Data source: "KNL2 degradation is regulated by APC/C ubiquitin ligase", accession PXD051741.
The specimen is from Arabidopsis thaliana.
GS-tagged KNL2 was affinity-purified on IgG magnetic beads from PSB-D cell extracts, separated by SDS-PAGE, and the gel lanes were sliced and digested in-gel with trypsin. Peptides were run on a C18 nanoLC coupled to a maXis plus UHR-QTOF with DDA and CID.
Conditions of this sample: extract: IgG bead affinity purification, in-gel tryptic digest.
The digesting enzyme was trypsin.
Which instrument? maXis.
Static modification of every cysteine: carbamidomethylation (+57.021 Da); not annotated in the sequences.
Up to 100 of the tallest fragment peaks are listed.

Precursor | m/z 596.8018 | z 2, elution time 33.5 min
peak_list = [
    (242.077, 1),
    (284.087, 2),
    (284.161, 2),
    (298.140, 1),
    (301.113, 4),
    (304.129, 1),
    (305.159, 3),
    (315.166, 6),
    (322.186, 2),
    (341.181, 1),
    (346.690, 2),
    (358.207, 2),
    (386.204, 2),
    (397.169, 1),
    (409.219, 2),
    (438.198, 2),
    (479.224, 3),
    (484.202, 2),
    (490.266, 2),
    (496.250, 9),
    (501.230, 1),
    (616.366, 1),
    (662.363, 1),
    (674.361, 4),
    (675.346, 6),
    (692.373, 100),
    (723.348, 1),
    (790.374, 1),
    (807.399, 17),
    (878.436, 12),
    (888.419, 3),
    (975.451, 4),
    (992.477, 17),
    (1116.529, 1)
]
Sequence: SLNADPVSSFR (prob. 0.99)
Calculated monoisotopic mass: 1191.5884 Da
Residues whose order the peaks leave open: S1-L2, P6-V7, F10-R11
Ions assigned: y2 = 322.186, y3 = 409.219, y4 = 496.250, y6 = 692.373, y6 2+ = 346.690, y7 = 807.399, y8 = 878.436, y9 = 992.477, b3 = 315.166, b4 = 386.204, b5 = 501.230, y2-NH3 = 305.159, y4-NH3 = 479.224, y6-H2O = 674.361, y6-NH3 = 675.346, y7-NH3 = 790.374, y9-NH3 = 975.451, b3-NH3 = 298.140, b5-NH3 = 484.202, a4 = 358.207, int. PVS = 284.161, int. NAD = 301.113